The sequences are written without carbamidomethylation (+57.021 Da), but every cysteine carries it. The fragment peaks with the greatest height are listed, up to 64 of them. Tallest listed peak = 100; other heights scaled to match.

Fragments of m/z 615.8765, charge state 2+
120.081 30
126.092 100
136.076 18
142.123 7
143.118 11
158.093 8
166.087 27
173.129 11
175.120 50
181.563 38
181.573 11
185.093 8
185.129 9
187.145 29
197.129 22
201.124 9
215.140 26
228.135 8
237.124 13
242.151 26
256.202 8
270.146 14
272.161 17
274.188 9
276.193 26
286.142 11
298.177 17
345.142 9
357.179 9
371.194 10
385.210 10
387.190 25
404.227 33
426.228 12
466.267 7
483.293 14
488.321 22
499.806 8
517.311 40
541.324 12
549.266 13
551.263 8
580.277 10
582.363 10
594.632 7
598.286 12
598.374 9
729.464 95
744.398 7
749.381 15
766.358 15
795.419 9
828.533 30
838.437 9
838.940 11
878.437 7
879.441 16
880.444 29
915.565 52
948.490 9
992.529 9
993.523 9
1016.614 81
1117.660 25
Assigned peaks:
| m/z | ion |
|---|---|
| 175.120 | y1 +R |
| 274.188 | y2 +V |
| 488.321 | y4 +TI |
| 729.464 | y6 +LQ |
| 828.533 | y7 +V |
| 915.565 | y8 +S |
| 1016.614 | y9 +T |
| 1117.660 | y10 +T |
| 215.140 | b2 +IT |
| 158.093 | y1-NH3 |
| 598.374 | y5-H2O |
| 499.806 | y9-H2O²⁺ |
| 197.129 | b2-H2O |
| 298.177 | b3-H2O |
| 385.210 | b4-H2O |
| 187.145 | a2 |
Best hit: ITTSVLQTIVR
How sure: firm
Elemental formula: C54H99N15O17
Calculated monoisotopic mass: 1229.7343 Da
Precursor mass error: +3.3 ppm
Explained intensity: 39%
Backbone bonds with an ion: 8 of 10
From protein: Glutathione hydrolase proenzyme (ECM38, Q05902)
Location: 566-576
Protein's organism: Saccharomyces cerevisiae
Stretches of unproven order: L6-Q7, T8-I9

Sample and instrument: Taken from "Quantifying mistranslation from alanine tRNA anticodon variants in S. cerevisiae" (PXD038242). Sampled organism(s): Saccharomyces cerevisiae. Conditions of this sample: material: cells; medium: medium lacking leucine and uracil. Proteolytic enzyme: trypsin. Acquisition details: instrument Orbitrap Eclipse, fragmentation HCD.